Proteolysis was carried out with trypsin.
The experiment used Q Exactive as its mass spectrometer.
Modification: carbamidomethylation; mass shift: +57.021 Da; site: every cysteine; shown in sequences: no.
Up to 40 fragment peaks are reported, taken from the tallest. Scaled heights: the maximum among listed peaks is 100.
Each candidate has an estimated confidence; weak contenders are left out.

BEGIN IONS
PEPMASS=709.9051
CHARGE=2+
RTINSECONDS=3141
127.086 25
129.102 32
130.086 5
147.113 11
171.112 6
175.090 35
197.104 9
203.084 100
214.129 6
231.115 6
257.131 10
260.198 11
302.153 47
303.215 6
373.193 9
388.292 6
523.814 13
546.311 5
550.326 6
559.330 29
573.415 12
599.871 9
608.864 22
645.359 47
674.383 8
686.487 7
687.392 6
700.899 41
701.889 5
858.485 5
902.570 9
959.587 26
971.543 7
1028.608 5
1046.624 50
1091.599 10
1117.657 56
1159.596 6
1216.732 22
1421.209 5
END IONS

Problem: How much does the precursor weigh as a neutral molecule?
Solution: Neutral mass = 2 × (m/z − 1.00728) = 1417.796 Da.

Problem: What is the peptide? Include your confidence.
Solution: AMVASGSELGKKLK (99%)

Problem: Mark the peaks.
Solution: 147.11 [y1+], 260.20 [y2+], 388.29 [y3+], 573.42 [y5+], 686.49 [y6+], 902.57 [y8+], 959.59 [y9+], 1046.62 [y10+], 523.81 [y10++], 1117.66 [y11+], 559.33 [y11++], 1216.73 [y12+], 608.86 [y12++], 674.38 [y13++], 203.08 [b2+], 302.15 [b3+], 373.19 [b4+], 1159.60 [b12+], 129.10 [y1-H2O+], 130.09 [y1-NH3+], 1028.61 [y10-H2O+], 550.33 [y11-H2O++], 599.87 [y12-H2O++], 175.09 [a2+], 700.90 [parent-H2O++], 171.11 [internal VA], 231.12 [internal MV]

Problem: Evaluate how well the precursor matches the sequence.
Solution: The calculated m/z equals 709.9054; accordingly, the error equals -0.4 ppm.

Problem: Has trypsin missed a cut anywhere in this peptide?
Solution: Yes, 2: after K11 and K12.

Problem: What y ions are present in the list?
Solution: y1, y2, y3, y5, y6, y8, y9, y10, y11, y12 and y13.

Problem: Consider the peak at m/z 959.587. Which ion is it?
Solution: The ion at m/z 959.587 is y9+, corresponding to the last 9 residues (GSELGKKLK), charge 1+.